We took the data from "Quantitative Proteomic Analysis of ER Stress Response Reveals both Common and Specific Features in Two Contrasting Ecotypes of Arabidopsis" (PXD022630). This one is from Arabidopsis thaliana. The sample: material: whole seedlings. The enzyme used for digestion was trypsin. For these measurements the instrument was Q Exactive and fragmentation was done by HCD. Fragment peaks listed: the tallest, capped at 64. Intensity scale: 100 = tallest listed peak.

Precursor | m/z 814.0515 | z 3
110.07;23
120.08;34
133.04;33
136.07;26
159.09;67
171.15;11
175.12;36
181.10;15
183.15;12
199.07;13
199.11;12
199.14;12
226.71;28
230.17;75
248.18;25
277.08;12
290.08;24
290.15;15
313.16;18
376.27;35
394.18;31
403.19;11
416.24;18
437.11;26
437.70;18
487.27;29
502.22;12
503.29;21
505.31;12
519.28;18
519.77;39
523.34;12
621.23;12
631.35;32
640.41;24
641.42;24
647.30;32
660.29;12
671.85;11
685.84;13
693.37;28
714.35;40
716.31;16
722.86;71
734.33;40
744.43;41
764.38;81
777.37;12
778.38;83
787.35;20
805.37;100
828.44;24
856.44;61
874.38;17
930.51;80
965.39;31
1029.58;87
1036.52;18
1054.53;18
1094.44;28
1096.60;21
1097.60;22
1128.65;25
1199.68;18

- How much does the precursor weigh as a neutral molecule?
  Taking the proton mass 1.00728 off the m/z and then multiplying by 3 gives 2439.133 Da.

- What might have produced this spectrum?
  [+229.1629]-DAAC[+57.0215]SAC[+57.0215]EM[+15.9949]AVVWIQSQLR (confidence 99%)

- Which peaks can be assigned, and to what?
  133.04 [imm C(cam)], 159.09 [imm W], 175.12 [y1+], 230.17 [tag ion], 437.11 [int. C[+57.0215]EM[+15.9949]], 487.27 [b3+], 503.29 [y4+], 631.35 [y5+], 647.30 [b4+], 734.33 [b5+], 744.43 [y6+], 777.37 [a6+], 805.37 [b6+], 930.51 [y7+], 965.39 [b7+], 1029.58 [y8+], 1094.44 [b8+], 1128.65 [y9+], 1199.68 [y10+]

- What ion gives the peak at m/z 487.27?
  m/z: 487.27 | Ion: b3+ | Description: the first 3 residues (DAA), charge 1+

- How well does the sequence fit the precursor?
  Theory gives m/z 814.0589; the error is then -9.1 ppm.

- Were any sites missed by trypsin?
  Count: 0.